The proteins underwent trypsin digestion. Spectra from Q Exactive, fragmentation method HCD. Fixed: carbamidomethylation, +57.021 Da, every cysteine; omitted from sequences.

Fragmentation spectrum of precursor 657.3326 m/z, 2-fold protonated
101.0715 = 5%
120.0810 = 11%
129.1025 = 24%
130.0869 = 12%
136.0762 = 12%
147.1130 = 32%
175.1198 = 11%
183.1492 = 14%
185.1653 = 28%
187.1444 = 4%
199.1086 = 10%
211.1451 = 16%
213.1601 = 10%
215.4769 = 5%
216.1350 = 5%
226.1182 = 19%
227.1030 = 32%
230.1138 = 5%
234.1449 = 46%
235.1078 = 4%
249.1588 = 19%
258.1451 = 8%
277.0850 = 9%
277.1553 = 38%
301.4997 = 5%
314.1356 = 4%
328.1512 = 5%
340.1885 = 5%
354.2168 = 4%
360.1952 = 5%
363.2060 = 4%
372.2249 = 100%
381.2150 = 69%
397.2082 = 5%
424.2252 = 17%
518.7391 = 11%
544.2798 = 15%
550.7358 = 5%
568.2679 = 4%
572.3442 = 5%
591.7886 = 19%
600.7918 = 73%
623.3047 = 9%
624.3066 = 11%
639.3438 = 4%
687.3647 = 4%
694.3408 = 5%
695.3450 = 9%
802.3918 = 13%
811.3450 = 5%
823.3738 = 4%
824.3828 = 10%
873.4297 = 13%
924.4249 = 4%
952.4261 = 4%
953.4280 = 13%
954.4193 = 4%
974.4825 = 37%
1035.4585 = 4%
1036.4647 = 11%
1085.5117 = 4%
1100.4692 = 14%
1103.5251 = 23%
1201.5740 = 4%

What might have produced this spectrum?
LPETADDTVPQK, probability 99%

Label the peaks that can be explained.
- y1, 147.1130
- y3, 372.2249
- y5, 572.3442
- y6, 687.3647
- y7, 802.3918
- y8, 873.4297
- y9, 974.4825
- y10, 1103.5251
- y11++, 600.7918
- b2, 211.1451
- b3, 340.1885
- y1-H2O, 129.1025
- y1-NH3, 130.0869
- y2-NH3, 258.1451
- y3-H2O, 354.2168
- y10-H2O, 1085.5117
- y11-H2O++, 591.7886
- b9-H2O, 924.4249
- a2, 183.1492
- PE-CO internal, 199.1086
- PQ internal, 226.1182
- PE internal, 227.1030
- PET internal, 328.1512
- imm. Q, 101.0715